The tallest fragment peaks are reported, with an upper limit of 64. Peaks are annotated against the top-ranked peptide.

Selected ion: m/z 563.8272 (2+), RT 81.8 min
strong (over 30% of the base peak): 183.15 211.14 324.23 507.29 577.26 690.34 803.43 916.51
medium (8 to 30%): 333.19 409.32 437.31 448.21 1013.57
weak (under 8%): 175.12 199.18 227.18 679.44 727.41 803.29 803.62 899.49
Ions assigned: 175.12 y1, 333.19 y3, 448.21 y4, 577.26 y5, 690.34 y6, 803.43 y7, 916.51 y8, 1013.57 y9, 507.29 y9 2+, 211.14 b2, 324.23 b3, 437.31 b4, 679.44 b6, 899.49 y8-NH3, 183.15 a2, 409.32 a4, 199.18 internal-LL-CO, 227.18 internal-LL
Top candidate: LPLLIEDASR (prob. 65%); or LPLLLEDASR (prob. 30%)
Precursor neutral mass: 1125.640 Da

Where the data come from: Species in the dataset: Ramazzottius varieornatus and Hypsibius exemplaris. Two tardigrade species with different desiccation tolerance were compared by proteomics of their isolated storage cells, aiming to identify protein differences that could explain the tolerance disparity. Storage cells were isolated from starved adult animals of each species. Sample conditions: material: storage cells; treatment: starved 48 h. For digestion, trypsin was used. Spectra from Orbitrap Exploris 480, fragmentation method HCD.